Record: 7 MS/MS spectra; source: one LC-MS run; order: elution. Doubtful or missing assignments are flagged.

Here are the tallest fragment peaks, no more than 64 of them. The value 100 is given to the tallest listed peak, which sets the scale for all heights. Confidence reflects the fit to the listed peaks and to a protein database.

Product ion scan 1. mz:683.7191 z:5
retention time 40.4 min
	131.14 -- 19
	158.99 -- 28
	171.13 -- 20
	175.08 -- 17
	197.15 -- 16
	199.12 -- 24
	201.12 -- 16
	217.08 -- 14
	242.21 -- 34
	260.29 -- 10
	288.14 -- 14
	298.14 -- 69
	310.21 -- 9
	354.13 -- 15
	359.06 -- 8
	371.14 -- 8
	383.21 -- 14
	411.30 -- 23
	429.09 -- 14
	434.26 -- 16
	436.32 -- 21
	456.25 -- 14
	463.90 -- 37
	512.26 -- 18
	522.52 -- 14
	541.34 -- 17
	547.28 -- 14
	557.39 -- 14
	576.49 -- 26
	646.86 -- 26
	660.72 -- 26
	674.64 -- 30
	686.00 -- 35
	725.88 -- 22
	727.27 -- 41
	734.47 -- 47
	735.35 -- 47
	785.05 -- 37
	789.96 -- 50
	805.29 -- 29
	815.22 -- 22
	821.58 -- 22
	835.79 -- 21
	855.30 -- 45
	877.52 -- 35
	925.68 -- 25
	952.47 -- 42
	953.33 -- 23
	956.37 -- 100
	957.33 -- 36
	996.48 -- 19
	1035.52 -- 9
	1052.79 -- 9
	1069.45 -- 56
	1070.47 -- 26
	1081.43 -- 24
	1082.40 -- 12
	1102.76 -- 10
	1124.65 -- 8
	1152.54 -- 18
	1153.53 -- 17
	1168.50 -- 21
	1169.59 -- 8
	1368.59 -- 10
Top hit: ASTPYN(+0.98)HHGSRDSGPPPSTVSEAEFEEIMKR
Posterior probability: 20%
Alternatives: ASTPYNHHGSR(+0.98)DSGPPPSTVSEAEFEEIMKR (10%); another sequence or form (70%)
The doubt is over which residue is modified.
Precursor neutral mass: 3413.559 Da
Fragment annotation (best match):
158.99 → b2
175.08 → y1
434.26 → y3
541.34 → y8++
547.28 → y4
734.47 → y12++
785.05 → y13++
805.29 → y6
925.68 → y16++
952.47 → y7
953.33 → y7 isotope
1052.79 → y28+++
1081.43 → y8
1082.40 → y8 isotope
1152.54 → y9
1368.59 → y11

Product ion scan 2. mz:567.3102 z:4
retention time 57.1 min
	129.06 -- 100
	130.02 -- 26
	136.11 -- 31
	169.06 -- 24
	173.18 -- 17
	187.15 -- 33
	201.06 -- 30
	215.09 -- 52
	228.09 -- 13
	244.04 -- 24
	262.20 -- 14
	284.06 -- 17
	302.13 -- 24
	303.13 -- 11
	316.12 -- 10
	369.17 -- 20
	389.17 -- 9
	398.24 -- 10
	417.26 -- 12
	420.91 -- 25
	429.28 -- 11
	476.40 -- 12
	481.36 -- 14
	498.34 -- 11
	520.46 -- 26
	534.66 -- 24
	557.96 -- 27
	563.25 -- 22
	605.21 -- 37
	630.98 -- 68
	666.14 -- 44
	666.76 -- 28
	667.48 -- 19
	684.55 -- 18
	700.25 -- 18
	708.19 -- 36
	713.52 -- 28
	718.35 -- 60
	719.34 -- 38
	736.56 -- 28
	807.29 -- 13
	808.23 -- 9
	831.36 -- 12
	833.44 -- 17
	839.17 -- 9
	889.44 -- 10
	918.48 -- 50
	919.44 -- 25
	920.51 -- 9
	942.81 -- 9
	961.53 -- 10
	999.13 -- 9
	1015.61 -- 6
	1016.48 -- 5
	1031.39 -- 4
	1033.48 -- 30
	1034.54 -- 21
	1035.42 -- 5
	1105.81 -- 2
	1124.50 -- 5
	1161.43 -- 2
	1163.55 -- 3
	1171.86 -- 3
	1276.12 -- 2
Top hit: LTTLANGEAAPTPPPDSEVKKK selected as M+2
Posterior probability: 85%
Alternatives: another sequence or form (15%)
Precursor neutral mass: 2265.212 Da (M+2 peak)
Fragment annotation:
129.06 → y1-H2O
187.15 → a2
215.09 → b2
316.12 → b3
417.26 → y7++
429.28 → b4
520.46 → b11++
718.35 → y6
833.44 → y7
918.48 → y18++
1124.50 → y10

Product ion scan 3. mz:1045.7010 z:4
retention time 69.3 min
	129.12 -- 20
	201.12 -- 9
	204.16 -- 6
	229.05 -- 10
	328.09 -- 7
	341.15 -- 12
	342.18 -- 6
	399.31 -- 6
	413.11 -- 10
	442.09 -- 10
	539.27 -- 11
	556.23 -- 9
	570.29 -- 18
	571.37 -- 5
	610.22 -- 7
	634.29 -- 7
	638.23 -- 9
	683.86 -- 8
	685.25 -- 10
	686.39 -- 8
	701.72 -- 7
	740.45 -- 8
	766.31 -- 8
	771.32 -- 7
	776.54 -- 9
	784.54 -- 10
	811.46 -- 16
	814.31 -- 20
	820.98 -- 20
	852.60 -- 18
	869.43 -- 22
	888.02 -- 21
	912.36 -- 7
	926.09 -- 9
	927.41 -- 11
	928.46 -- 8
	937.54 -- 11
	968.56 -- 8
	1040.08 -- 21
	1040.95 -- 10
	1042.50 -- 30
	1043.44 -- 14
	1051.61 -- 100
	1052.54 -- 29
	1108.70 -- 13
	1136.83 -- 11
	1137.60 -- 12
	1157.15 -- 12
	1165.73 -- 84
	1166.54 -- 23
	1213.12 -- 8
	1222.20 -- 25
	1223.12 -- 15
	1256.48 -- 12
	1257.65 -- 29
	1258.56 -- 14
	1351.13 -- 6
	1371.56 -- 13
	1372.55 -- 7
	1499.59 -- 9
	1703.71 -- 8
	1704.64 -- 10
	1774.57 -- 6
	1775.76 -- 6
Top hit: VGAKGPQQDSDS(+79.97)DDGEALGGNPMVAGFQDDVDIEDQTHGK
Posterior probability: 65%
Alternatives: VGAKGPQQDS(+79.97)DSDDGEALGGNPMVAGFQDDVDIEDQTHGK (25%)
The doubt is over which residue is modified.
Precursor neutral mass: 4178.775 Da
Fragment annotation (best match):
129.12 → a2 or y1-H2O
204.16 → y2
341.15 → y3
413.11 → b5
442.09 → y4
570.29 → y5
634.29 → b13-H3PO4++
638.23 → b7
685.25 → y6
766.31 → b8
814.31 → y7
852.60 → y15++
869.43 → b17++
888.02 → y16++
926.09 → b18++
927.41 → y8
937.54 → y17++
968.56 → b10
1040.08 → b21++
1042.50 → y9
1043.44 → y9 isotope
1051.61 → y19++
1108.70 → y20++
1136.83 → y21++
1165.73 → y22++
1213.12 → y23-H2O++
1222.20 → y23++
1256.48 → y11
1257.65 → y24++
1371.56 → y12
1372.55 → y12 isotope
1499.59 → y13
1703.71 → y15
1704.64 → y15 isotope

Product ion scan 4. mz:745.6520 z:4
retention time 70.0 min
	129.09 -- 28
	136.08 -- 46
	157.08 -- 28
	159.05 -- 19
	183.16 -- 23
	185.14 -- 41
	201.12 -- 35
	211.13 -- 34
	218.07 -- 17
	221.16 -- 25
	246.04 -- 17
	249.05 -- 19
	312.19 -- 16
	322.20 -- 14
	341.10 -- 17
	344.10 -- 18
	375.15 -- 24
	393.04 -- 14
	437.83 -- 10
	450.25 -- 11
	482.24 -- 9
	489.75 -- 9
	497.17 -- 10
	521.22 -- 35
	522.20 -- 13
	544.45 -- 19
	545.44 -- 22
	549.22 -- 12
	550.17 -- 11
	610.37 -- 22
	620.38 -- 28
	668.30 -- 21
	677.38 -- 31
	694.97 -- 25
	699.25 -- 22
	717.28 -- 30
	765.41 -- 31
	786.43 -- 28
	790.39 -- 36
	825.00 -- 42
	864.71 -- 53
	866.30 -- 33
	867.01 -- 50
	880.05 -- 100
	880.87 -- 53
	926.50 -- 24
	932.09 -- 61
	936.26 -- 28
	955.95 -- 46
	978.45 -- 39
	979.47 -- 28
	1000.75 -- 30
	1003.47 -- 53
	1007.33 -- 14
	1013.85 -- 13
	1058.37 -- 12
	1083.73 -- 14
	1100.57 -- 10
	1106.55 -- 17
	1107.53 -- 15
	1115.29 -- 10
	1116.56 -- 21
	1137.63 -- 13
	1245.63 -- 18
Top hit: QALEPKSSHQLKSLPSTYLFYPFPAK selected as M+2
Posterior probability: 25%
Alternatives: another sequence or form (75%)
Precursor neutral mass: 2978.579 Da (M+2 peak)
Fragment annotation:
129.09 → y1-H2O
136.08 → imm. Y
183.16 → b2-NH3
218.07 → y2
489.75 → b9++
521.22 → b5-H2O
522.20 → b5-H2O isotope
549.22 → b15+++
610.37 → b11++
866.30 → b16++
880.05 → y15++
978.45 → b9
979.47 → b9 isotope
1000.75 → y17++
1106.55 → b10
1107.53 → b10 isotope

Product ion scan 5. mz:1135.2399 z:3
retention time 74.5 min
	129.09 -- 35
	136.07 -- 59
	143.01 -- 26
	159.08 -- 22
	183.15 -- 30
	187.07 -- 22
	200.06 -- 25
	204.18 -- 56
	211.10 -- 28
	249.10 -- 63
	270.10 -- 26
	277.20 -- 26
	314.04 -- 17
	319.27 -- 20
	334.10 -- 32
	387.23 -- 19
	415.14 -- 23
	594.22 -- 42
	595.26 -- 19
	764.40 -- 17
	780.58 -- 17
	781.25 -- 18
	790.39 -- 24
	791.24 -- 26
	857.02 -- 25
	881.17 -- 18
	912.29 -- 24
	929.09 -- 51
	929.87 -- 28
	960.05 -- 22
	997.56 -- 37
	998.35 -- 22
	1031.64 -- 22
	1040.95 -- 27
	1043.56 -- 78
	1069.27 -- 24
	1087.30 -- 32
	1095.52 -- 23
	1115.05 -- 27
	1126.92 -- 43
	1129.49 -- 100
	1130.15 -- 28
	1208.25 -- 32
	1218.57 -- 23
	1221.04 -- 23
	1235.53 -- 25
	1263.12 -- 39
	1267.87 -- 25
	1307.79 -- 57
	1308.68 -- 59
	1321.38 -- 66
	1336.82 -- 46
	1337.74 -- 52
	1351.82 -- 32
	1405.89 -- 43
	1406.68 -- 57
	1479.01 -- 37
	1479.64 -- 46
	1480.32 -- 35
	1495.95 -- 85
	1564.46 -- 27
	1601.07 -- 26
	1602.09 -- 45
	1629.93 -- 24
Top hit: YLGIN(+0.98)SDGLVVGRSDAIGPREQWEPVFQDGK
Posterior probability: 70%
Alternatives: YLGINSDGLVVGRSDAIGPREQ(+0.98)WEPVFQDGK (5%); another sequence or form (25%)
The doubt is over which residue is modified.
Precursor neutral mass: 3402.698 Da
Fragment annotation (best match):
129.09 → y1-H2O
136.07 → imm. Y
159.08 → imm. W
187.07 → y2-NH3
204.18 → y2
249.10 → a2
277.20 → b2
319.27 → y3
334.10 → b3
594.22 → y5
595.26 → y5 isotope
764.40 → b7
790.39 → y7
791.24 → y21+++
881.17 → y24+++
929.09 → y16++
1043.56 → y29+++
1129.49 → precursor-H2O+++
1235.53 → y22++
1307.79 → b24++
1405.89 → b26++
1479.01 → y27++ or b27++
1564.46 → y29++
1601.07 → b29++

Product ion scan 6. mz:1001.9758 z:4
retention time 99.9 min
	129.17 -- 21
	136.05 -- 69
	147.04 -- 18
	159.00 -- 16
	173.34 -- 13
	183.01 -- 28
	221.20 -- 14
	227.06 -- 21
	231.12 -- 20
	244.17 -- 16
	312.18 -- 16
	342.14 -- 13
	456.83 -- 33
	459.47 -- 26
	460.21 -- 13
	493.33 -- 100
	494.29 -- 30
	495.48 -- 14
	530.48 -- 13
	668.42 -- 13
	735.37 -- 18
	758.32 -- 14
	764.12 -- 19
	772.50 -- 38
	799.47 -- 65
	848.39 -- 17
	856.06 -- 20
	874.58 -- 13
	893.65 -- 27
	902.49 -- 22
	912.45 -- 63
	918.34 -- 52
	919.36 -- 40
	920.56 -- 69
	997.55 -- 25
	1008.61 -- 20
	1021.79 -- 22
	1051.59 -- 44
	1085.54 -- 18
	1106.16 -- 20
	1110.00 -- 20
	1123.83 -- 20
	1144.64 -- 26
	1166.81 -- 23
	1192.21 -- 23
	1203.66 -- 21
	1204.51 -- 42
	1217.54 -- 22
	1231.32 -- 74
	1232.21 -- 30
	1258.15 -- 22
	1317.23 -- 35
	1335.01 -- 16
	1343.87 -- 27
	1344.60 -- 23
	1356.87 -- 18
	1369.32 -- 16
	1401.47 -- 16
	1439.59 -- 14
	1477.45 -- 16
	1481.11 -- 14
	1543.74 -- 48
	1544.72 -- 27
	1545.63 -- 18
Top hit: DSGRSRGSDPPAADVEIEYVTEEPEIYEPNFIFFK selected as M+1
Posterior probability: 35%
Alternatives: another sequence or form (65%)
Precursor neutral mass: 4003.874 Da (M+1 peak)
Fragment annotation:
136.05 → imm. Y
147.04 → y1
221.20 → y3++
456.83 → y7++
668.42 → b19+++
772.50 → y12++
799.47 → b16++
856.06 → b17++
912.45 → y7
918.34 → b9
920.56 → b18++
1051.59 → b20++
1166.81 → b22++
1204.51 → y9
1231.32 → b23++
1335.01 → b25-H2O++
1344.60 → b25++
1543.74 → y12
1544.72 → y12 isotope

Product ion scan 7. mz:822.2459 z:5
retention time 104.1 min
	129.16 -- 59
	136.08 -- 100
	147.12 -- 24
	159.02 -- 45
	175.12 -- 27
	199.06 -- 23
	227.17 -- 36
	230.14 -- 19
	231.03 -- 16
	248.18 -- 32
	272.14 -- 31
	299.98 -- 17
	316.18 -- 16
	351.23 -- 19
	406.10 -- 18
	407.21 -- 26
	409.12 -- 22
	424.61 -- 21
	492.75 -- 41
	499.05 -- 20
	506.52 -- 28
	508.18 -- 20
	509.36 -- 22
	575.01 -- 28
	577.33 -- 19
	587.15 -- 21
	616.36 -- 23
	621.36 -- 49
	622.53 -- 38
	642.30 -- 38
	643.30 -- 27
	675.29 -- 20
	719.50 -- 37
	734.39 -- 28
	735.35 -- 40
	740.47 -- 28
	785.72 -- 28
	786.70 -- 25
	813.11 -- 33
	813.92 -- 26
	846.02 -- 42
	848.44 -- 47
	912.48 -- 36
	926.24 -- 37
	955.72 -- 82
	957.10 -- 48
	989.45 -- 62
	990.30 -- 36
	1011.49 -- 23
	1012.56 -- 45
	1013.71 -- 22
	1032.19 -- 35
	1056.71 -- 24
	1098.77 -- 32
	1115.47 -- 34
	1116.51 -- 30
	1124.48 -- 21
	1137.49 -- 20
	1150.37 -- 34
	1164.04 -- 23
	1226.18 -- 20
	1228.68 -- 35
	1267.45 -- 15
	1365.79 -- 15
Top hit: SAIVHLINYQDDAELATRALPELTKLLNDEDPVVVTK selected as M+3
Posterior probability: 98%
Precursor neutral mass: 4106.193 Da (M+3 peak)
Fragment annotation:
136.08 → imm. Y
147.12 → y1
159.02 → b2
230.14 → y2-H2O
248.18 → y2
272.14 → b3
424.61 → b8++
506.52 → b9++
508.18 → b5
621.36 → b6
642.30 → y6
675.29 → y18+++
734.39 → b7
735.35 → y13++
848.44 → b8
912.48 → y25+++
955.72 → y17++
989.45 → y27+++
1011.49 → b9
1012.56 → y18++
1032.19 → y28+++
1115.47 → y10
1116.51 → y10 isotope
1124.48 → y30+++
1228.68 → y11

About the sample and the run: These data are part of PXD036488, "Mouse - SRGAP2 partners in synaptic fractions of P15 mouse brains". The biological material was derived from Mus musculus. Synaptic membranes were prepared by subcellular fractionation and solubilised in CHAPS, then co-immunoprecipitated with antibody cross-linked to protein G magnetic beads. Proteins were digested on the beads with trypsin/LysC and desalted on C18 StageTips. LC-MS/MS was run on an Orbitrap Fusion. The sample: strain: Swiss; material: brain synaptic membrane fraction; time: postnatal day 15; extract: co-immunoprecipitation, on-bead tryptic digest. The proteins had been digested by trypsin. Spectra from Orbitrap Fusion, fragmentation method HCD. MS2 resolution: low (0.5 m/z tolerance).